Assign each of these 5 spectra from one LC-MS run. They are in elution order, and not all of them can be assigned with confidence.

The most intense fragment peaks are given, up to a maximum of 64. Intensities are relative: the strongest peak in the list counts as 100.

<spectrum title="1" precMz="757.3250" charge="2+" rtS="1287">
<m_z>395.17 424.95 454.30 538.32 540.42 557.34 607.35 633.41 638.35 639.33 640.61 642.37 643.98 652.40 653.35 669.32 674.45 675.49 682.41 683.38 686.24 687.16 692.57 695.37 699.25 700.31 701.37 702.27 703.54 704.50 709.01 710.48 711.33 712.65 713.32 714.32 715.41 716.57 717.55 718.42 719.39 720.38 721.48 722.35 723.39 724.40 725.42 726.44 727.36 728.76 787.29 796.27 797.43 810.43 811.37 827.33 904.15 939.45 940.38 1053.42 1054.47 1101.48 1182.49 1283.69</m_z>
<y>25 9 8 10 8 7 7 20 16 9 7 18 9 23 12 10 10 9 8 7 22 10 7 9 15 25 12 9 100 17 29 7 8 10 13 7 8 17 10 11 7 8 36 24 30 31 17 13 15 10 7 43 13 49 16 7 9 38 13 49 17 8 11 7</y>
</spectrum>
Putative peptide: ETTENESANE[Methyl]GYR
Conf.: leaning
Also possible: ETTENE[Methyl]SANEGYR (doubtful)
The doubt is over which residue is modified.
From protein: Photosystem II protein D1 (psbA, P83755) | Protein positions: 226-238 | Species: Arabidopsis thaliana
Ion assignments (first sequence):
y7 810.43
y9 1053.42
y8 939.45
y6 723.39
y3 395.17
y5 652.40
b6-H2O 686.24
y11²⁺ 642.37
y9 M+1 1054.47
y7 M+1 811.37
y8 M+1 940.38
y5 M+1 653.35
y10 1182.49
y4 538.32
b6-H2O M+1 687.16
b10-H2O 1101.48
y11 1283.69
b5-H2O 557.34

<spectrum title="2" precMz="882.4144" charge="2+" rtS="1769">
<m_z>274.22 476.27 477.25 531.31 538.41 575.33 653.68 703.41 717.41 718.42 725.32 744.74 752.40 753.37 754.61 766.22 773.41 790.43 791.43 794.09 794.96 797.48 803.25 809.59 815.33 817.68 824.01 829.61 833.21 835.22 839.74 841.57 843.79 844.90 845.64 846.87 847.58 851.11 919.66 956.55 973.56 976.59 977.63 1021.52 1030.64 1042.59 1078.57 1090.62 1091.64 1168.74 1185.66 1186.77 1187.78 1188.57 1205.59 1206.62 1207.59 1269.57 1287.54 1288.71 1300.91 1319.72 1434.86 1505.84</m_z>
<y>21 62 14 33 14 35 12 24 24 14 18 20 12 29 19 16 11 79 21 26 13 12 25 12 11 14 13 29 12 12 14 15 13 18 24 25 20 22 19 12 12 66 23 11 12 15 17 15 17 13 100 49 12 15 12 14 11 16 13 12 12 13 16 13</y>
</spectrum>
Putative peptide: M[Oxidation]TQSNPNEQSVELNR selected as M+1
Conf.: doubtful
Also possible: M[Oxidation]TQSN[Deamidated]PNEQSVELNR (doubtful); M[Oxidation]TQSNPN[Deamidated]EQSVELNR (doubtful)
Deamidation and a 13C precursor both add about 1 Da.
Ion assignments (first sequence):
y10 1185.66
y10 M+1 1186.77
y4 531.31
y7 845.64
y6 717.41
y6 M+1 718.42
y8-H2O 956.55

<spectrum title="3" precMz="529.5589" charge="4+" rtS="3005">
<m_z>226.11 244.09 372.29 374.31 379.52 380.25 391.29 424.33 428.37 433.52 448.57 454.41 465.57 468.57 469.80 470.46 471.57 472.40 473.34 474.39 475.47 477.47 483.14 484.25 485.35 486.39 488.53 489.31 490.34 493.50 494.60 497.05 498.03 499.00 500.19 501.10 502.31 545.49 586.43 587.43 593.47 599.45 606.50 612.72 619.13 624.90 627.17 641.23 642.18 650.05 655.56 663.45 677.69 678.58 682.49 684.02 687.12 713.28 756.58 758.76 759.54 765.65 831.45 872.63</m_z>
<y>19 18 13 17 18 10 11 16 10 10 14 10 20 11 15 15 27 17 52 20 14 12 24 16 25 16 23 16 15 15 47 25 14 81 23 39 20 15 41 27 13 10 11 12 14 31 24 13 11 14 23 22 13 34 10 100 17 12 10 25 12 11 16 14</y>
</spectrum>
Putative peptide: DKLNKYGRPLLGC[Propionamide]TIKPK
Conf.: fairly confident
Also possible: none found
Precursor mass error: +1.5 ppm
Ion assignments:
y5 586.43
b12²⁺ 678.58
y16³⁺ or b16³⁺ 624.90
y4 485.35
b2-H2O or y2-H2O 226.11
b2 or y2 244.09
b11²⁺ 650.05
b15²⁺ 872.63
b10²⁺ 593.47
y12²⁺ 677.69
y3 372.29
b13²⁺ 765.65
b5 599.45

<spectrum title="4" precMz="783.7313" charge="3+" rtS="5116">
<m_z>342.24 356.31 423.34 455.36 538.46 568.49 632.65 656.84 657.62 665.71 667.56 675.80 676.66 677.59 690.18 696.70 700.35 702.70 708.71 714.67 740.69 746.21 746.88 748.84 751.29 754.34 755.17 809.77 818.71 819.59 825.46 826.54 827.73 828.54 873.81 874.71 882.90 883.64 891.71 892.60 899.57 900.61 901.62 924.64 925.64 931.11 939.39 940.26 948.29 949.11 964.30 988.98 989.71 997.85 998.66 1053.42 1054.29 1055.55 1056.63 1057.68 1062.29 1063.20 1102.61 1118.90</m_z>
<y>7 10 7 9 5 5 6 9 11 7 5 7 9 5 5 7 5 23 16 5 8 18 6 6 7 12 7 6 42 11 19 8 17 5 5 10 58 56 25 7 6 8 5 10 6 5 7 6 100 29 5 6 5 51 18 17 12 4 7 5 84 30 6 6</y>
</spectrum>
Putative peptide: unknown

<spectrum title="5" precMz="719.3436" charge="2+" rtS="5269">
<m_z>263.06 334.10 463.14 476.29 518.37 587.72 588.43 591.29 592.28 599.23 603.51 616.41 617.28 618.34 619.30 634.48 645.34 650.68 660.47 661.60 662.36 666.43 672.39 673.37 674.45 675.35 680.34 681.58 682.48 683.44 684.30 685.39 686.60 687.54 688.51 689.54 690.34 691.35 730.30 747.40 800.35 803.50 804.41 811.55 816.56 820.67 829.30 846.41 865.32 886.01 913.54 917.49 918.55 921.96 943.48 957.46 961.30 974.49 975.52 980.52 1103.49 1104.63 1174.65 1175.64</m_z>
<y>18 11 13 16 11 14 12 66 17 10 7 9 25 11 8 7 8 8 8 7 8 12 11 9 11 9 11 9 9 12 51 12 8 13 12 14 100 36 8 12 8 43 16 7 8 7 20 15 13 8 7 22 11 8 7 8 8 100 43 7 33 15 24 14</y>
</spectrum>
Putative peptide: FDAEGNLVDEVTK selected as M+1
Conf.: fairly confident
Also possible: none found
Ion assignments:
y6 690.34
y9 974.49
y5 591.29
y7 803.50
y9 M+1 975.52
y6 M+1 691.35
y10 1103.49
b6-NH3 617.28
y11 1174.65
y8 917.49
b8-NH3 829.30
b2 263.06
y5 M+1 592.28
y7 M+1 804.41
y4 476.29
y10 M+1 1104.63
b8 846.41
y11 M+1 1175.64
y11²⁺ 587.72
b4 463.14
b7 747.40
b6-NH3 M+1 618.34
y6-H2O 672.39
y8 M+1 918.55
b3 334.10
y9-NH3 957.46
b9 961.30
b7-NH3 730.30
y12²⁺ 645.34
b9-H2O 943.48

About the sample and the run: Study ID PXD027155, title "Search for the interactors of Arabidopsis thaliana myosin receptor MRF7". The sample comes from Arabidopsis thaliana. Conditions of this sample: strain: Col-0; material: whole seedlings; genotype: wild type; treatment: GFP-Trap pull-down; time: 2 weeks; medium: half-strength MS agar; extract: GFP-Trap co-immunoprecipitate, in-gel trypsin digest. Enzyme used for proteolysis: trypsin. Fragment spectra were generated by CID and measured on LTQ Orbitrap Velos. Fragment m/z values are accurate only to about 0.5.